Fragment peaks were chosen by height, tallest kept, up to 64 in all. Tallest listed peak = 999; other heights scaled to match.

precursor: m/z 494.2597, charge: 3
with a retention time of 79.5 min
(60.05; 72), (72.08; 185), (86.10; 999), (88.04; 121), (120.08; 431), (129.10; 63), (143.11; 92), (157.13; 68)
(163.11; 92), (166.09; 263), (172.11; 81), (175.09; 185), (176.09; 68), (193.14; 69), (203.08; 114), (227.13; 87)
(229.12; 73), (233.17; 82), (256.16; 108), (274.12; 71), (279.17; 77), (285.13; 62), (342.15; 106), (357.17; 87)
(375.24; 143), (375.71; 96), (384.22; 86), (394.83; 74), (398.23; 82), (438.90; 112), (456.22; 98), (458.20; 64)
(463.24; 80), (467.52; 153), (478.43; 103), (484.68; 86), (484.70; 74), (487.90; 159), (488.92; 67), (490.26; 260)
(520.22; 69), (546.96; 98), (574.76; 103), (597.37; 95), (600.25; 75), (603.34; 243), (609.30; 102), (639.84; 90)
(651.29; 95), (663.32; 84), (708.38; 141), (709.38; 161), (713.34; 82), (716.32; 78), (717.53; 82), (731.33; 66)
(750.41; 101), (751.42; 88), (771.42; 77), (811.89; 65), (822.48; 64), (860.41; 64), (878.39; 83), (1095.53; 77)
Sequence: AMALAGSEFLDSLR - highly likely
Mods: none | Mass error: +12.2 ppm | Bonds covered: 5 of 13 | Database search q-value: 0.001 | Measured neutral mass: 1479.757 Da
Peak identities: 86.10 = imm(L/I), 120.08 = imm(F), 175.09 = a2+, 203.08 = b2+, 274.12 = b3+, 375.71 = y6++, 490.26 = y4+, 603.34 = y5+, 639.84 = y12++, 731.33 = b8+, 750.41 = y6+, 878.39 = b9+

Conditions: The specimen is from Morus alba. Sample details: material: suspension culture cells; extract: total protein, phenol extraction, tryptic digest; time: 24 h. The digesting enzyme was trypsin. Instrument: 6550 iFunnel Q-TOF LC/MS, CID.